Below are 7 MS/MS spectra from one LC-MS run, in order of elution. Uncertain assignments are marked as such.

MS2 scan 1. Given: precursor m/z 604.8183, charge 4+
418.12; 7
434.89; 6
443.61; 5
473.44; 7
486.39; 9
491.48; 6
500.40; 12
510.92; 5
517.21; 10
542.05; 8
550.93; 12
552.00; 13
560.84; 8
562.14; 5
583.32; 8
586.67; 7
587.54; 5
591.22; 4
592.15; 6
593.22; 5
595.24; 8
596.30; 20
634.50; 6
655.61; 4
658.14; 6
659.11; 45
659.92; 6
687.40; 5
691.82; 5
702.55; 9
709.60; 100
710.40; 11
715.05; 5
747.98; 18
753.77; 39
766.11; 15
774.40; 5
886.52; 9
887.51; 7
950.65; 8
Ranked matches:
1. SADNQNKQITDVSKISGLVNER, 99%
Cleavages seen: 9 of 21 | Organism: Mesomycoplasma hyopneumoniae | Precursor neutral mass: 2415.244 Da | Stretches of unproven order: S1-A2, D3-Q8, D11-V12, S13-I15, G17-L18, N20-R22
Ion assignments:
418.12  y3
517.21  y4
687.40  y6
774.40  y7
552.00  y10++
659.11  y12++
709.60  y13++
766.11  y14++
753.77  y20+++
886.52  b8
500.40  b9++
550.93  b10++
950.65  b18++
596.30  b17+++ or y16+++

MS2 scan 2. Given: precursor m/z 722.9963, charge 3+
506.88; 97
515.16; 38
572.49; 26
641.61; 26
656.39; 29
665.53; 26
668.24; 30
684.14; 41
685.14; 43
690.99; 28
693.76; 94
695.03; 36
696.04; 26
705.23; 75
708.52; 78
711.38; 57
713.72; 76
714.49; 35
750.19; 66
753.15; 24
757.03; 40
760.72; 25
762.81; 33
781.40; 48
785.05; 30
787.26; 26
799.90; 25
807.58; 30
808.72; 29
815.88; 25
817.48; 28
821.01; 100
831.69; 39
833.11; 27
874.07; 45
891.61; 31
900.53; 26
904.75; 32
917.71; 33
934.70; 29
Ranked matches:
1. GFDYGQIGDTTPQASNPQDR, 90%
Cleavages seen: 5 of 19 | Organism: Mesomycoplasma hyopneumoniae | Precursor neutral mass: 2165.967 Da | Stretches of unproven order: G1-Q6, D9-Q13, A14-N16, P17-R20
Ion assignments:
515.16  y4
787.26  y7
665.53  y12++
693.76  y13++
750.19  y14++
668.24  b6
781.40  b7
690.99  b13++
656.39  y12-H2O++

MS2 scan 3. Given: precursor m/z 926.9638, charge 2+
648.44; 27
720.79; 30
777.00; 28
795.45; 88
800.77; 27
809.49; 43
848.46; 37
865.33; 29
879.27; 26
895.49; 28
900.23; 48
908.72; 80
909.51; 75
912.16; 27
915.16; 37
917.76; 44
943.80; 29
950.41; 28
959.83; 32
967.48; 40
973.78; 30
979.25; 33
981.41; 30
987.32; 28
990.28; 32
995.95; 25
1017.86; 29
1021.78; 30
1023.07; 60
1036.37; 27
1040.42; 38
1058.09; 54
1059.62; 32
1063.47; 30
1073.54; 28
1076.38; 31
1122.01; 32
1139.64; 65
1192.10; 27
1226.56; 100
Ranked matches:
1. LTGGANLSGTSVFTEGEGR, 90%
Cleavages seen: 5 of 18 | Organism: Mesomycoplasma hyopneumoniae | Precursor neutral mass: 1851.913 Da | Stretches of unproven order: L1-L7, G9-T10, S11-V12, T14-R19
Ion assignments:
648.44  y6
795.45  y7
981.41  y9
1139.64  y11
1226.56  y12
917.76  prec-H2O++

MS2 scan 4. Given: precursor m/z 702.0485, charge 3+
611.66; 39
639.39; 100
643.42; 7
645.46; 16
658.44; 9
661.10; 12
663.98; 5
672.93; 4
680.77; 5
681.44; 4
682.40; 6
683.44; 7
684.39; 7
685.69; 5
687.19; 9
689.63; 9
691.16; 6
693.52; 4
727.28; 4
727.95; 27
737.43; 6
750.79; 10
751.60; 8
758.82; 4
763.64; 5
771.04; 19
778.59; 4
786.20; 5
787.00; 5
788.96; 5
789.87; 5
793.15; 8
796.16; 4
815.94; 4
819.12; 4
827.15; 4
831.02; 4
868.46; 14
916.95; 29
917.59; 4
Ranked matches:
1. IGTPYVENASVTGIIEKQGK, 90%
Cleavages seen: 2 of 19 | Organism: Mesomycoplasma hyopneumoniae | Precursor neutral mass: 2103.124 Da | Stretches of unproven order: I1-T3, Y5-K20
Ion assignments:
868.46  y16++
916.95  y17++
611.66  y17+++
645.46  b13++ or y18+++

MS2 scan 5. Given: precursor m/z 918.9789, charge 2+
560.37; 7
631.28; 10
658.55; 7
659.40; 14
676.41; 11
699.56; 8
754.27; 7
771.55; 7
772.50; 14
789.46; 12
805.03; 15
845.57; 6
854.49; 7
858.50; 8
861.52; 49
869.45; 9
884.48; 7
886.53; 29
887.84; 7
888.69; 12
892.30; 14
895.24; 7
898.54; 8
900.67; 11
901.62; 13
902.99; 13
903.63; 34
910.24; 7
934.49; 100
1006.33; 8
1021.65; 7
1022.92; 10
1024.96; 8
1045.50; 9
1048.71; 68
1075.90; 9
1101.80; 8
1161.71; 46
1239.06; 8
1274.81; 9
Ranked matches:
1. LDYGNILNPYNTQLAK, 90%
Cleavages seen: 6 of 15 | Organism: Mesomycoplasma hyopneumoniae | Precursor neutral mass: 1835.943 Da | Stretches of unproven order: L1-D2, Y3-N5, P9-N11, T12-K16
Ion assignments:
560.37  y5
934.49  y8
1048.71  y9
1161.71  y10
1274.81  y11
805.03  y14++
676.41  b6
789.46  b7
903.63  b8
658.55  b6-H2O
659.40  b6-NH3
771.55  b7-H2O
772.50  b7-NH3
886.53  b8-NH3
910.24  prec-H2O++

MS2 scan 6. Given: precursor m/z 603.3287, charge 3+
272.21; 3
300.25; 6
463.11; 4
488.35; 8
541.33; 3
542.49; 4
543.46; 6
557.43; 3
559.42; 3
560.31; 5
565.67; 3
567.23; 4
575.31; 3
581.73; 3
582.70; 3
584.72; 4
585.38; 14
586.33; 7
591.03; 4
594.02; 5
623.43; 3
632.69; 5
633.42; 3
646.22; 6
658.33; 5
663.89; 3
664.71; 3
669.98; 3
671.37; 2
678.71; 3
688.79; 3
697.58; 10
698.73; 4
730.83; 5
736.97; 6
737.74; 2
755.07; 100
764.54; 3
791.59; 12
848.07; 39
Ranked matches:
1. IWDEALAIVKETYEK, 80%
Precursor neutral mass: 1806.964 Da
Ion assignments:
697.58  y12++
755.07  y13++
848.07  y14++
300.25  b2
272.21  a2

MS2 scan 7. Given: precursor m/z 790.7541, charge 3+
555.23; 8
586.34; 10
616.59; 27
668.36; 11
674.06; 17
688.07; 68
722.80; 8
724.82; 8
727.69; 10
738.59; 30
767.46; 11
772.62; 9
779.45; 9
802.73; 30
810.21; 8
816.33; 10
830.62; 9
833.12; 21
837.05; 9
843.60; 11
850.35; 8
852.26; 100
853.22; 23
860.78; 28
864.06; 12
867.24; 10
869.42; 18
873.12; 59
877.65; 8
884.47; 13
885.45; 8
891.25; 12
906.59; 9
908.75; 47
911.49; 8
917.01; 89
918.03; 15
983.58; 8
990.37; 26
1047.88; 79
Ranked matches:
1. YIDYLVQEDPVLLVDYTRR, 90%
Cleavages seen: 9 of 18 | Organism: Mesomycoplasma hyopneumoniae | Precursor neutral mass: 2369.240 Da | Stretches of unproven order: Y1-I2, P10-L12, L13-R19
Ion assignments:
616.59  y10++
674.06  y11++
738.59  y12++
802.73  y13++
852.26  y14++
908.75  y15++
990.37  y16++
1047.88  y17++
555.23  b4
767.46  b6
724.82  b12++
772.62  b13-H2O++
668.36  b5 or b11++

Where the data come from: The study's record names Mesomycoplasma hyopneumoniae J and Mesomycoplasma hyopneumoniae 7448. Digestion was done with trypsin. Data were collected with CID fragmentation on LTQ Orbitrap Elite. Expect fragment mass errors of up to 0.5 m/z.